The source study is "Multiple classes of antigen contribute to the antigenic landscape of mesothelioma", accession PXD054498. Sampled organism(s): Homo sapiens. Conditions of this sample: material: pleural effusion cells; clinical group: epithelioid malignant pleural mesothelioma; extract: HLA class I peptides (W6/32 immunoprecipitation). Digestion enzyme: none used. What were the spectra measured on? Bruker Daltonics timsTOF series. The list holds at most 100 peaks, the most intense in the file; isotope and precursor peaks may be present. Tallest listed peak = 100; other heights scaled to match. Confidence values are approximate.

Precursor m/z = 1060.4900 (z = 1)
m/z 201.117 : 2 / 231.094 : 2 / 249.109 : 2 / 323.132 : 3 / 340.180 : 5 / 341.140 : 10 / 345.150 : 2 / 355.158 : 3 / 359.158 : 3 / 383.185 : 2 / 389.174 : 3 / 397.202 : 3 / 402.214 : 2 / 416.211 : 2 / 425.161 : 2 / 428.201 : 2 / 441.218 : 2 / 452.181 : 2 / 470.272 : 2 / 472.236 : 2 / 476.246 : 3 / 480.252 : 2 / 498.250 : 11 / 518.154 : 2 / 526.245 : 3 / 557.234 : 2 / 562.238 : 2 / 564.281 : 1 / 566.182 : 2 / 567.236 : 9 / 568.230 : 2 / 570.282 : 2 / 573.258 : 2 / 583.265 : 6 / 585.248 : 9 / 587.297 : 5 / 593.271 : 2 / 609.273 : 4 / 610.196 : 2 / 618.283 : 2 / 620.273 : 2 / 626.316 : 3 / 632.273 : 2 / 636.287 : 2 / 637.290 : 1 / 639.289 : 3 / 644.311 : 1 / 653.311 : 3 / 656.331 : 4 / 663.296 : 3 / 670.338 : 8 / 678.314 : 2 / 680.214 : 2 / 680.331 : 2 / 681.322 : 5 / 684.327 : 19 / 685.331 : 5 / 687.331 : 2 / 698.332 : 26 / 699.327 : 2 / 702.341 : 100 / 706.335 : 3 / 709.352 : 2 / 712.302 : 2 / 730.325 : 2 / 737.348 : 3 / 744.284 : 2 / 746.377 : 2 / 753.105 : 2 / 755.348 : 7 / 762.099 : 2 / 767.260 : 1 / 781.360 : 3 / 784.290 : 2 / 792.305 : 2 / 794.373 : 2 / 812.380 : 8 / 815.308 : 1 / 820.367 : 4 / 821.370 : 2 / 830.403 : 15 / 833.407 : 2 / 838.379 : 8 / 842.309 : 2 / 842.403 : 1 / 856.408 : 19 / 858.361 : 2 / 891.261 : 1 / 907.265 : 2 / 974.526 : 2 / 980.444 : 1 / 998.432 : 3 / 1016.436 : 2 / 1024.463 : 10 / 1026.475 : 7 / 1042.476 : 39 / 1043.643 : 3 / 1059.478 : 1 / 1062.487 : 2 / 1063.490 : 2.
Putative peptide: ETQPELGTW - 99%
Modifications: none
Chemical formula: C47H69N11O17
Monoisotopic mass: 1059.4873 Da
Precursor mass error: -4.3 ppm
Matched intensity: 63%
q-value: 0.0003
Protein match: Syntaxin-18 (STX18, Q9P2W9)
Residues: 210-218
Fragment assignments:
b2 231.094
int. PEL 340.180
y3-H2O 345.150
int. QPE 355.158
b3 359.158
int. PELG 397.202
y4 476.246
int. PELGT 498.250
b5-H2O 567.236
b5-NH3 568.230
b5 585.248
a6 670.338
b6-H2O 680.331
b6-NH3 681.322
y6-H2O 684.327
y6-H2O iso1 685.331
b6 698.332
b6 iso1 699.327
y6 702.341
b7-H2O 737.348
b7 755.348
y7-H2O 812.380
y7 830.403
b8-H2O 838.379
b8 856.408
prec-H2O 1042.476